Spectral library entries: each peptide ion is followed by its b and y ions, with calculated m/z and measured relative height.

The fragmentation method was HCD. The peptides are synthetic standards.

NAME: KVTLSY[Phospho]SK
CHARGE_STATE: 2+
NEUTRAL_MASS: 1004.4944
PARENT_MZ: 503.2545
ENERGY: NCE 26
147.113 | 7 "y1+"
228.171 | 13 "b2+"
234.145 | 3 "y2+"
329.218 | 3 "b3+"
442.302 | 4 "b4+"
477.174 | 5 "y3+"
529.334 | 1 "b5+"
564.207 | 19 "y4+"
677.291 | 15 "y5+"
772.364 | 2 "b6+"
778.338 | 100 "y6+"
859.396 | 6 "b7+"
877.407 | 41 "y7+"

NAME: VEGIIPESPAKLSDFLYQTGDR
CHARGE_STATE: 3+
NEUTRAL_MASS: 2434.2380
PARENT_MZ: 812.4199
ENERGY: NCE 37
175.119 | 27 "y1+"
229.118 | 61 "b2+"
286.140 | 100 "b3+"
347.167 | 8 "y3+"
399.224 | 23 "b4+"
448.215 | 12 "y4+"
576.274 | 15 "y5+"
721.867 | 7 "y12++"
739.337 | 25 "y6+"
757.386 | 2 "y13++"
805.912 | 8 "y14++"
849.428 | 7 "y15++"
852.421 | 12 "y7+"
913.950 | 2 "y16++"
962.476 | 17 "y17++"
999.489 | 39 "y8+"
1019.018 | 2 "y18++"
1114.516 | 16 "y9+"
1201.548 | 54 "y10+"
1314.632 | 46 "y11+"
1442.727 | 13 "y12+"
1513.765 | 7 "y13+"
1610.817 | 15 "y14+"
1697.849 | 4 "y15+"
1826.892 | 2 "y16+"
1923.945 | 2 "y17+"

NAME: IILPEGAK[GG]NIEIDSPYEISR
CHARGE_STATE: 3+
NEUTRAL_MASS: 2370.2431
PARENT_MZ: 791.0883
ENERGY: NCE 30
175.119 | 4 "y1+"
227.175 | 100 "b2+"
262.151 | 8 "y2+"
340.259 | 12 "b3+"
375.235 | 6 "y3+"
382.701 | 10 "y6++"
426.217 | 4 "y7++"
504.278 | 6 "y4+"
540.272 | 1 "y9++"
667.341 | 7 "y5+"
764.394 | 36 "y6+"
839.426 | 3 "y13++"
851.426 | 40 "y7+"
903.455 | 7 "y15++"
966.453 | 49 "y8+"
967.976 | 4 "y16++"
1016.503 | 88 "y17++"
1073.045 | 18 "y18++"
1079.537 | 27 "y9+"
1208.579 | 26 "y10+"
1321.663 | 6 "y11+"
1435.706 | 8 "y12+"
1677.844 | 2 "y13+"

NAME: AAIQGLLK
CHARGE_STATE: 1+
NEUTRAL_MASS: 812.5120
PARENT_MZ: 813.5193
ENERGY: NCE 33
143.081 | 3 "b2+"
147.113 | 20 "y1+"
256.166 | 20 "b3+"
260.197 | 29 "y2+"
373.281 | 25 "y3+"
384.224 | 9 "b4+"
430.302 | 84 "y4+"
441.246 | 100 "b5+"
554.330 | 68 "b6+"
558.361 | 46 "y5+"
667.414 | 13 "b7+"
671.445 | 28 "y6+"
742.482 | 6 "y7+"

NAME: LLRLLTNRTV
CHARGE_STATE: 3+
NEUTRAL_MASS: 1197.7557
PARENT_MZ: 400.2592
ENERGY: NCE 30
118.086 | 4 "y1+"
192.142 | 2 "b3++"
219.134 | 1 "y2+"
227.175 | 5 "b2+"
248.684 | 3 "b4++"
375.235 | 5 "y3+"
383.277 | 14 "b3+"
486.801 | 31 "y8++"
489.278 | 24 "y4+"
490.822 | 2 "b8++"
496.361 | 14 "b4+"
543.343 | 100 "y9++"
590.326 | 38 "y5+"
609.445 | 8 "b5+"
703.410 | 4 "y6+"
816.494 | 4 "y7+"

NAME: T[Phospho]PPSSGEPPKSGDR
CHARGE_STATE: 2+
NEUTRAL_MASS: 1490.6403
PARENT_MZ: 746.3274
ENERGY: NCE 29
175.119 | 6 "y1+"
347.167 | 2 "y3+"
434.199 | 6 "y4+"
607.294 | 15 "y12++"
655.820 | 100 "y13++"
756.400 | 33 "y7+"
885.442 | 3 "y8+"
942.464 | 7 "y9+"
1029.496 | 5 "y10+"
1116.528 | 21 "y11+"
1213.581 | 25 "y12+"

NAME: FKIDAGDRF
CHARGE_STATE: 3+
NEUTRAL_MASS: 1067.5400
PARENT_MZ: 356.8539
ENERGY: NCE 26
166.086 | 4 "y1+"
219.111 | 2 "y3++"
247.622 | 5 "y4++"
252.644 | 13 "b4++"
276.171 | 10 "b2+"
283.140 | 3 "y5++"
288.163 | 4 "b5++"
322.187 | 20 "y2+"
389.255 | 5 "b3+"
437.214 | 36 "y3+"
452.238 | 12 "b8++"
461.243 | 34 "y8++"
494.236 | 100 "y4+"
504.282 | 19 "b4+"
565.273 | 25 "y5+"
575.319 | 2 "b5+"
680.300 | 21 "y6+"
793.384 | 8 "y7+"

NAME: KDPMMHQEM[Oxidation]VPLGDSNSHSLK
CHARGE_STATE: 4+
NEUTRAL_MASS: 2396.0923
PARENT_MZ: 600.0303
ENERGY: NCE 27
147.113 | 7 "y1+"
244.129 | 17 "b2+"
347.229 | 7 "y3+"
370.665 | 3 "b6++"
382.158 | 7 "b9+++"
386.701 | 24 "y7++"
434.694 | 7 "b7++"
444.215 | 7 "y8++"
447.531 | 7 "b11+++"
472.725 | 17 "y9++"
484.288 | 3 "y4+"
499.215 | 10 "b8++"
571.320 | 14 "y5+"
572.733 | 41 "b9++"
577.794 | 66 "y11++"
622.267 | 100 "b10++"
627.328 | 7 "y12++"
670.793 | 7 "b11++"
685.363 | 14 "y6+"
713.308 | 14 "b19+++"
718.664 | 66 "y19+++"
727.335 | 10 "b12++"
740.322 | 10 "b6+"
755.846 | 3 "b13++"
757.006 | 17 "y20+++"
765.367 | 3 "y14++"
772.395 | 17 "y7+"
813.360 | 14 "b14++"
887.422 | 14 "y8+"
944.443 | 55 "y9+"
1057.527 | 10 "y10+"
1154.580 | 24 "y11+"
1243.527 | 7 "b10+"

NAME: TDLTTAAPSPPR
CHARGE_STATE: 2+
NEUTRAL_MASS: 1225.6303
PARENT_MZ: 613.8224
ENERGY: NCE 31
175.119 | 2 "y1+"
217.082 | 25 "b2+"
272.172 | 1 "y2+"
330.166 | 14 "b3+"
369.224 | 11 "y3+"
431.214 | 9 "b4+"
456.257 | 4 "y4+"
532.261 | 1 "b5+"
553.309 | 100 "y5+"
603.298 | 2 "b6+"
624.346 | 52 "y6+"
674.336 | 2 "b7+"
695.383 | 43 "y7+"
796.431 | 54 "y8+"
897.479 | 41 "y9+"
1010.563 | 7 "y10+"

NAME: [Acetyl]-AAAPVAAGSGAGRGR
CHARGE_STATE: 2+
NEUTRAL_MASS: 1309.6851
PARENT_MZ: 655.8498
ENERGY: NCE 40
175.119 | 9 "y1+"
185.092 | 100 "b2+"
232.140 | 7 "y2+"
256.129 | 44 "b3+"
330.680 | 1 "y7++"
353.182 | 13 "b4+"
359.191 | 3 "y8++"
388.242 | 2 "y3+"
394.710 | 4 "y9++"
430.228 | 9 "y10++"
445.263 | 1 "y4+"
452.250 | 5 "b5+"
479.762 | 4 "y11++"
516.300 | 1 "y5+"
523.287 | 2 "b6+"
528.289 | 53 "y12++"
540.283 | 1 "b13++"
563.807 | 10 "y13++"
573.322 | 2 "y6+"
599.326 | 4 "y14++"
660.354 | 3 "y7+"
717.375 | 11 "y8+"
788.412 | 12 "y9+"
859.449 | 14 "y10+"
958.518 | 6 "y11+"
1055.570 | 17 "y12+"
1079.559 | 2 "b13+"

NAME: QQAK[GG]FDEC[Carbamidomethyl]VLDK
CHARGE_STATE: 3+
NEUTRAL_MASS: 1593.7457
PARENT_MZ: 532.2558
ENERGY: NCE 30
147.113 | 38 "y1+"
237.650 | 2 "y4++"
257.124 | 11 "b2+"
262.140 | 75 "y2+"
317.665 | 10 "y5++"
328.162 | 17 "b3+"
359.188 | 2 "b5++"
375.224 | 78 "y3+"
382.186 | 2 "y6++"
439.700 | 3 "y7++"
474.292 | 50 "y4+"
481.222 | 3 "b7++"
513.234 | 9 "y8++"
561.238 | 2 "b8++"
570.299 | 2 "b4+"
634.323 | 100 "y5+"
667.314 | 3 "b10++"
669.822 | 16 "y10++"
717.368 | 3 "b5+"
763.365 | 68 "y6+"
878.392 | 76 "y7+"
1025.461 | 38 "y8+"

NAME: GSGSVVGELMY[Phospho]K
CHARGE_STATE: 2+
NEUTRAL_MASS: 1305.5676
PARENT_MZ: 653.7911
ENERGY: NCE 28
145.061 | 3 "b2+"
147.113 | 10 "y1+"
289.114 | 9 "b4+"
388.183 | 12 "b5+"
390.142 | 19 "y2+"
521.183 | 17 "y3+"
634.267 | 17 "y4+"
763.310 | 4 "y5+"
820.331 | 100 "y6+"
919.399 | 80 "y7+"
1018.468 | 19 "y8+"
1105.500 | 4 "y9+"

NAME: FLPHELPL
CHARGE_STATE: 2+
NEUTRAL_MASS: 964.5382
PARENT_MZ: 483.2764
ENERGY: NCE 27
132.102 | 4 "y1+"
229.155 | 100 "y2+"
261.160 | 20 "b2+"
342.239 | 2 "y3+"
353.200 | 2 "y6++"
369.203 | 5 "b6++"
417.729 | 11 "b7++"
495.271 | 2 "b4+"
608.340 | 2 "y5+"
624.314 | 21 "b5+"
705.393 | 68 "y6+"
737.398 | 69 "b6+"
818.477 | 2 "y7+"